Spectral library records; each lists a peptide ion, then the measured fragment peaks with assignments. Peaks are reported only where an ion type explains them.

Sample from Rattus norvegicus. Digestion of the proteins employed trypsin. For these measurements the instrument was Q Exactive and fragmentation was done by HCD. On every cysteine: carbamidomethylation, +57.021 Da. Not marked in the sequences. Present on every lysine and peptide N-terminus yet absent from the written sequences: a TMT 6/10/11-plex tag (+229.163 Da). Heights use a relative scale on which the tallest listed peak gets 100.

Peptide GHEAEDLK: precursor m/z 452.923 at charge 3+
102.055 66 E immonium
110.071 12 H immonium
173.092 7 int. EA-CO
183.076 5 int. EA-H2O
201.087 8 int. EA
212.629 46 b2(2+)
230.170 33 intact tag
245.076 4 int. ED
277.150 92 b3(2+)
287.191 18 b1
312.668 43 b4(2+)
316.113 4 int. AED
376.275 74 y1
377.189 11 b5(2+)
396.255 24 a2
424.250 100 b2
425.698 6 b6-H2O(2+)
434.703 17 b6(2+)
489.359 51 y2
525.298 8 a3
553.293 24 b3
604.386 36 y3
624.329 7 b4
715.417 8 y4-H2O
733.428 18 y4
804.465 7 y5
868.399 8 b6
Reliability: 0.99

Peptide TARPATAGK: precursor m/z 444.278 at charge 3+
173.092 5 int. AT
230.170 69 intact tag
279.681 18 b3(2+)
319.694 24 b4-NH3(2+)
331.218 19 b1
376.276 13 y1
402.255 15 b2
433.297 45 y2
500.808 8 y8(2+)
504.334 46 y3
541.329 54 b3-NH3
588.355 100 y4-NH3
605.381 23 y4
676.419 10 y5
709.419 12 b5-NH3
773.471 28 y6
Reliability: 0.99